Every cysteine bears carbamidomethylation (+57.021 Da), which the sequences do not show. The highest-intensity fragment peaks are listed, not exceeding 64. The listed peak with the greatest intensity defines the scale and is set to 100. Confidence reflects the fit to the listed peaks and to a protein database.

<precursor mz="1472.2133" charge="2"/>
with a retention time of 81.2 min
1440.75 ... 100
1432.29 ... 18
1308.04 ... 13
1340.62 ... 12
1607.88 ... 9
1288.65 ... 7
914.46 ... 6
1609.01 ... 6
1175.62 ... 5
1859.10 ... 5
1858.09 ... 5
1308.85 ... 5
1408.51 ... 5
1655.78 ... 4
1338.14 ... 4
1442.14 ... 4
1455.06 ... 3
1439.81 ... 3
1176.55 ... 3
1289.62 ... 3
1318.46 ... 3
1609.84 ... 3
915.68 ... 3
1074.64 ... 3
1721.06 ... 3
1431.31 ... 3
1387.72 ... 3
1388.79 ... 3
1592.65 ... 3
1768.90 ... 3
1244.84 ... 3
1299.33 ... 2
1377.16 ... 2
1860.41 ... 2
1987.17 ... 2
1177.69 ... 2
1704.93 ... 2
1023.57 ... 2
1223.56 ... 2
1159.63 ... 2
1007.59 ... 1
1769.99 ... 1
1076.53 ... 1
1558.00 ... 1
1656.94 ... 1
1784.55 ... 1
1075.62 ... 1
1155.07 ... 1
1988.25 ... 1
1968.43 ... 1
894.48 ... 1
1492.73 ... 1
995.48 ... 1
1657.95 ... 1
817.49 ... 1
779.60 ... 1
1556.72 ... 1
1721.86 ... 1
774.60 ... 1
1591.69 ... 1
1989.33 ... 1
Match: AGHPFM(+15.99)WNEHLGYVLTCPSNLGTGLR (confidence 85%); something else (confidence 15%)
PTMs: oxidation on M6; Explained intensity: 27%; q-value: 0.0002; Precursor neutral mass: 2942.412 Da; Stretches of unproven order: A1-G2, H3-E9, G12-Y13, P18-R26
Marked peaks:
m/z 914.46: y9
m/z 1074.64: y10
m/z 1175.62: y11
m/z 1288.65: y12
m/z 1387.72: y13
m/z 1607.88: y15
m/z 1721.06: y16
m/z 1858.09: y17
m/z 1408.51: y24++
m/z 1655.78: b14
m/z 1768.90: b15
m/z 1318.46: b11-H2O
m/z 1075.62: y10 iso1
m/z 1176.55: y11 iso1
m/z 1289.62: y12 iso1
m/z 1388.79: y13 iso1
m/z 1609.01: y15 iso1
m/z 1656.94: b14 iso1
m/z 1721.86: y16 iso1
m/z 1769.99: b15 iso1
m/z 1859.10: y17 iso1

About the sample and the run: Digestion was done with trypsin. Low-resolution MS/MS; allow 0.5 m/z on fragment masses.